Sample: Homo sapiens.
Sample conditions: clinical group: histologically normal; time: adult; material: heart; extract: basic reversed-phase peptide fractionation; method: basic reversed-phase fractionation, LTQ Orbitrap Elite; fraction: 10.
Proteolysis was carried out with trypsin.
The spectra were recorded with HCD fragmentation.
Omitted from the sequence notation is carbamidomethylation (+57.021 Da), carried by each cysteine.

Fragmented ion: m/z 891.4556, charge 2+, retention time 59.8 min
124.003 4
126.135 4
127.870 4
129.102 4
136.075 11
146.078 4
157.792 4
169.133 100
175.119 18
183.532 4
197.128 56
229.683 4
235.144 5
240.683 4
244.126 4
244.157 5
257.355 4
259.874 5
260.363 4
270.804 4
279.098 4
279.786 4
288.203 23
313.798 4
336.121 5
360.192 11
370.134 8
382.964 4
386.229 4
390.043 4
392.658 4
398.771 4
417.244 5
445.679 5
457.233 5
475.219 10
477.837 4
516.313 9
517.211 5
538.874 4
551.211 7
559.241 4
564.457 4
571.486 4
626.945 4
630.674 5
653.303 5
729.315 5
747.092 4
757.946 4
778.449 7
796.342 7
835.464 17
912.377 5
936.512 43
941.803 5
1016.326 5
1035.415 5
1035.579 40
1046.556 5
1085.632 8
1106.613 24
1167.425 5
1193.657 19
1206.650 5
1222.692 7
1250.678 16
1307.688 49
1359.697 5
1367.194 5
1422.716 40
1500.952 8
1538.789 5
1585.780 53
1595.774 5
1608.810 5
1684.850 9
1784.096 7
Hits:
1. PVYDGGSAVTGYVVEIR [0.99]
Matched intensity: 69%; Protein match: Titin (TTN, Q8WZ42); Position in protein: 28117-28133; Organism: Homo sapiens; Neutral mass: 1780.897 Da; Order not shown by the fragments: Y12-V13
Peak labels:
Imm-Y	136.08
a2	169.13
y1	175.12
b2	197.13
int YD	279.10
y2	288.20
int YDG	336.12
b3	360.19
y3	417.24
b4	475.22
y4	516.31
b8-H2O	729.32
y6	778.45
y7	835.46
y8	936.51
y9	1035.58
y10	1106.61
y11	1193.66
y12	1250.68
y13	1307.69
y14	1422.72
y15	1585.78
y16	1684.85